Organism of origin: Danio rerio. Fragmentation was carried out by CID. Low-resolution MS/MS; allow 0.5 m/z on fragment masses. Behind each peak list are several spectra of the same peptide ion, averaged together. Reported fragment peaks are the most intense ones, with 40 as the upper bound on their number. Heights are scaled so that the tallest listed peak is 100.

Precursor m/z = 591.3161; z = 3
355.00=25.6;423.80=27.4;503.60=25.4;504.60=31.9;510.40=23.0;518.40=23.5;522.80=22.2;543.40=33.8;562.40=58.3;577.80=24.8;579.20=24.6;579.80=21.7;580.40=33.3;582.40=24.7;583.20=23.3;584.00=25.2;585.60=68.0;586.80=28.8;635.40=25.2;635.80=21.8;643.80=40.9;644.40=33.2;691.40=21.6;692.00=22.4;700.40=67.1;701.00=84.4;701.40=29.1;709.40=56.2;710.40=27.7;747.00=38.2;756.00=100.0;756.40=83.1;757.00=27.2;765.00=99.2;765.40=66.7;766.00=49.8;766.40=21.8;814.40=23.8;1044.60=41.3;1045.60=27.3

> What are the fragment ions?
562.40 → y5
709.40 → y6
1044.60 → y9
522.80 → y9++
643.80 → y11++
700.40 → y12++
765.00 → y13++
510.40 → y13+++
814.40 → y14++
543.40 → y14+++
582.40 → b6-H2O
423.80 → y7++ or y11-H2O+++
691.40 → y6-H2O or y12-H2O++
585.60 → prec-H2O+++
1045.60 → y9 isotope

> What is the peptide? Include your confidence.
SGVELNKPTHFTVNTK (near certain)

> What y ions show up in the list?
y5, y6, y9, y11, y12, y13 and y14.

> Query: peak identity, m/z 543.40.
For m/z 543.40, the assignment is y14+++: the last 14 residues (VELNKPTHFTVNTK), charge 3+.